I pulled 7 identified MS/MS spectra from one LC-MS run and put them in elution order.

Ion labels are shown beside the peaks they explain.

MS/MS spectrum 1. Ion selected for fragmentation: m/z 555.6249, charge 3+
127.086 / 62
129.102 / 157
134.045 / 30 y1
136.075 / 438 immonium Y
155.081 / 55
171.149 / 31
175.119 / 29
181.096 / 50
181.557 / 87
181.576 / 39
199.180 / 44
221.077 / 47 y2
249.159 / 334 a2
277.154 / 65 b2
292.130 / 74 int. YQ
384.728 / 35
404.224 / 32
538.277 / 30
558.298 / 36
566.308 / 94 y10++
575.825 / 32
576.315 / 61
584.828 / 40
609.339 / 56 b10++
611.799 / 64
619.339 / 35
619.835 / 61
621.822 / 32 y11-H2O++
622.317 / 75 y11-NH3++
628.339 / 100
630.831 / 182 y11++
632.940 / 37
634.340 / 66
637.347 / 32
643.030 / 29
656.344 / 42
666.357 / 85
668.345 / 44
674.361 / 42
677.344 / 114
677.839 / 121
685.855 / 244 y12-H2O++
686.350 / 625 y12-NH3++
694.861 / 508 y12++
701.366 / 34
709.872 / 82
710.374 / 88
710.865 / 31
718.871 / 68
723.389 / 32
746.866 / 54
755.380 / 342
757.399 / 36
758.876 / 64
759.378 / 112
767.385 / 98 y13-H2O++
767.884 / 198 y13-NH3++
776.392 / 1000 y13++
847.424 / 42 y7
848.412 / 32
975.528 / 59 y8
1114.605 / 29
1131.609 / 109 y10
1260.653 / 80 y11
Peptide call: IYQEGVKRKDLNSD 0.99
Error: -0.0 ppm; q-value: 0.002; Organism: Homo sapiens

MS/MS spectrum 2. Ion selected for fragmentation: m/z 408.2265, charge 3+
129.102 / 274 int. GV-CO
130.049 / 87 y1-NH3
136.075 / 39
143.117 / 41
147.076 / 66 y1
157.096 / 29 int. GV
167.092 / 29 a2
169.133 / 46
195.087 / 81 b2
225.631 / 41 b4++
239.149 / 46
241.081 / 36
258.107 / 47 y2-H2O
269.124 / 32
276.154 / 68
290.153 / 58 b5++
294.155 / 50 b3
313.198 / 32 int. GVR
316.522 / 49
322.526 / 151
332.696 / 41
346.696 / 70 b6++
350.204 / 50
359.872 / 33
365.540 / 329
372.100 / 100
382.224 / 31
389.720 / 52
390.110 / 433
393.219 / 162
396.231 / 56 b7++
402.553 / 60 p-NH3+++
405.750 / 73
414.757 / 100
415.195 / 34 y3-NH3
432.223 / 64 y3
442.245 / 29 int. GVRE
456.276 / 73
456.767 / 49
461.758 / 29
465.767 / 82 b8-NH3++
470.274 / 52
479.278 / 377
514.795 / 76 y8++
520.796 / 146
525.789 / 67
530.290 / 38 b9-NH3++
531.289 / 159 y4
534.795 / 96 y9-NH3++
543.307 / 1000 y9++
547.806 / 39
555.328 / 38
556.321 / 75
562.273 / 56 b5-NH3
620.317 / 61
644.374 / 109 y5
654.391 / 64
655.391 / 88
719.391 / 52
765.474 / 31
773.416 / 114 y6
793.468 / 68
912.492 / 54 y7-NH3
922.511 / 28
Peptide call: HGVREIVREQ 0.99
Error: -0.1 ppm; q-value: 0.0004; Organism: Homo sapiens

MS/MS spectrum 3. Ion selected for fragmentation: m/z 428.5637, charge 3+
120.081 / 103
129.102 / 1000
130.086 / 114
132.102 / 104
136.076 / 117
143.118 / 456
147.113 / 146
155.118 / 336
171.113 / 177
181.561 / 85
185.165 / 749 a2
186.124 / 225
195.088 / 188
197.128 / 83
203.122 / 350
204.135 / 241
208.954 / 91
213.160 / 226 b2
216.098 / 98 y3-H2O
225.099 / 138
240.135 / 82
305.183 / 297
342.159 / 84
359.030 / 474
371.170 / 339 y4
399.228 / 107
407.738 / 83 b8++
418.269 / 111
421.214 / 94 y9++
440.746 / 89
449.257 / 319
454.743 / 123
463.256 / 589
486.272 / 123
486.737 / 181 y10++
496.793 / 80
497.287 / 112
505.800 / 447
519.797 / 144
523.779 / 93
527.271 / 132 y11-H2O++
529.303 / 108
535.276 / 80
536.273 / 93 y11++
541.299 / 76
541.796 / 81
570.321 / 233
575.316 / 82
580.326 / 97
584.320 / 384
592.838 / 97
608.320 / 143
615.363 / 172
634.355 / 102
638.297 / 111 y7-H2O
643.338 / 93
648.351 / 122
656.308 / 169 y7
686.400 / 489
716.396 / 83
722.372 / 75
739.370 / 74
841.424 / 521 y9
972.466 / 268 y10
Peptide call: VIVMGKEGVHGGT 0.90
Error: -0.8 ppm; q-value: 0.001; Organism: Homo sapiens

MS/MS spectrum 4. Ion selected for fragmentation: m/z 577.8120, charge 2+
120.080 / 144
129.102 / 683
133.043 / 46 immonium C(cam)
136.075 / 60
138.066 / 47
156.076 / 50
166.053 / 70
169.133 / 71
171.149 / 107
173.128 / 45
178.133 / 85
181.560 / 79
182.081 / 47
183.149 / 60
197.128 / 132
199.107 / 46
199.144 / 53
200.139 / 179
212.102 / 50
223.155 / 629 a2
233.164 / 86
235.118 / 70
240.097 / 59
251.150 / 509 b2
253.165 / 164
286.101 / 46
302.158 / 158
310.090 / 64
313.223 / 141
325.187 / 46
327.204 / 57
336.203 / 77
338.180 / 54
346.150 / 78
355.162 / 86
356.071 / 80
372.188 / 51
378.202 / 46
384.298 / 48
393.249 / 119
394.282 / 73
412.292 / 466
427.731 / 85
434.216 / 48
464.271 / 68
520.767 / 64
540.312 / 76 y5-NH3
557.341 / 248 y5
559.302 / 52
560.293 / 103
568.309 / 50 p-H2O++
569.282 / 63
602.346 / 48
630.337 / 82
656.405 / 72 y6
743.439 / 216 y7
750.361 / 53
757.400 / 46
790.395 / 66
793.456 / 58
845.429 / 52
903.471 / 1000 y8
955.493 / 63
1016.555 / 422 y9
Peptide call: HLC[+57.0215]SVPTRAL picked at isotope +1 0.99
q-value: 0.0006; Organism: Homo sapiens

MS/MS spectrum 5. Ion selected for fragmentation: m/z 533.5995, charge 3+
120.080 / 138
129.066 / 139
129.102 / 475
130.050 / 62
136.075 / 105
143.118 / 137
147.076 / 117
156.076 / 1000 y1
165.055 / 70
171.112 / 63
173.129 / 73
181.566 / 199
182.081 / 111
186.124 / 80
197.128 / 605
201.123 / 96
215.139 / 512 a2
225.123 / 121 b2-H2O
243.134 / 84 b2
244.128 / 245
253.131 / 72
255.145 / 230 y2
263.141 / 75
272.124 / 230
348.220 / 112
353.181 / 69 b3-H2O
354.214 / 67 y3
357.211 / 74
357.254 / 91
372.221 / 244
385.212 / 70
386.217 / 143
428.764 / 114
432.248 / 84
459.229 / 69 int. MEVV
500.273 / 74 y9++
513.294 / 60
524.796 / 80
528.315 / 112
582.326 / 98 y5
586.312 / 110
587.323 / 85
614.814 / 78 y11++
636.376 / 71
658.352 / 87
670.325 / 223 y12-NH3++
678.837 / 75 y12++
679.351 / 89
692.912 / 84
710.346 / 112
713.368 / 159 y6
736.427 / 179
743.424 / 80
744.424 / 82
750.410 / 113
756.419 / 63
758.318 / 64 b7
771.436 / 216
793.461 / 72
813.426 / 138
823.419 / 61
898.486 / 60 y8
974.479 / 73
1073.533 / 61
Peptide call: EIQDNTGKMEVVVH 0.99
Error: -0.2 ppm; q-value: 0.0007; Organism: Homo sapiens

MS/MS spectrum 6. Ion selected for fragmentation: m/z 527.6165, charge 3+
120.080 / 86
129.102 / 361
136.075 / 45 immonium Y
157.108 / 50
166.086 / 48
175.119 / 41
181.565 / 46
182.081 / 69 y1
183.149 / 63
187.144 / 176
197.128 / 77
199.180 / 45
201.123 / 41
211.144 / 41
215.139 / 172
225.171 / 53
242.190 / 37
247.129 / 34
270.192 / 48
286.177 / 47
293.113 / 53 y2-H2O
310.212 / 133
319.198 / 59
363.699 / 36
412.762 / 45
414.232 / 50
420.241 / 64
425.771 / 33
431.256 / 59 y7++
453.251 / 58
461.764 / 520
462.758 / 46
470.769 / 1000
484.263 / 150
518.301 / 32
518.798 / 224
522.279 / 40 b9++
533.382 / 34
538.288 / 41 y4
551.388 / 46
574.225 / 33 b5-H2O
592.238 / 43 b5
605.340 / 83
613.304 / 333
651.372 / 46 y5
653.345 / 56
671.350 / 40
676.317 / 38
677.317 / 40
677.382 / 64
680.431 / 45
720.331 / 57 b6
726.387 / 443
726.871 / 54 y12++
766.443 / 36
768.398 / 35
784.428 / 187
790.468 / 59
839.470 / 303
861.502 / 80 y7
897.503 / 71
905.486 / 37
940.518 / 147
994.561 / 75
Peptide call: KSESC[+57.0215]KPILKVEY 0.90
Error: -0.2 ppm; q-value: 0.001; Organism: Homo sapiens

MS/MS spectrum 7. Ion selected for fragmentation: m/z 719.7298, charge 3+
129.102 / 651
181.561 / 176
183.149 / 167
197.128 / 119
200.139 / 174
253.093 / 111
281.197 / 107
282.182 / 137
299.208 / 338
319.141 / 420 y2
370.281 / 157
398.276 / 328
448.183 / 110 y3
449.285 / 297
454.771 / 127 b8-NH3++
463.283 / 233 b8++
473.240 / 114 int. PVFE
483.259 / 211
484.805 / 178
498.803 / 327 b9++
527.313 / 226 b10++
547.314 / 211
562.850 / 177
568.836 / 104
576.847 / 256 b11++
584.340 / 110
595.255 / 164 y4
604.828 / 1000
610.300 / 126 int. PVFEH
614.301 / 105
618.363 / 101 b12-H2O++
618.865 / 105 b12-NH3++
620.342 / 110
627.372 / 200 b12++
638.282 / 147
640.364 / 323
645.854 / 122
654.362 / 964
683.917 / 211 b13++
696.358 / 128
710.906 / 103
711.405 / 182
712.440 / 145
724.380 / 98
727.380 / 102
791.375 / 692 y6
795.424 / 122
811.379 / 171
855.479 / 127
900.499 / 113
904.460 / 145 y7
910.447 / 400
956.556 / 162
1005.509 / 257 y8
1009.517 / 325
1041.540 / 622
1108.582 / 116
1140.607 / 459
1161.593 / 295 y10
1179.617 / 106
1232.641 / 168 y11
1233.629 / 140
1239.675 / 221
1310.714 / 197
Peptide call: IRAKKDNVAGVTLPVFEHY 0.99
Error: -3.1 ppm; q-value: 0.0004; Organism: Homo sapiens

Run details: The sample originates from Homo sapiens. Digest: chymotrypsin. Instrument: Orbitrap Eclipse, HCD.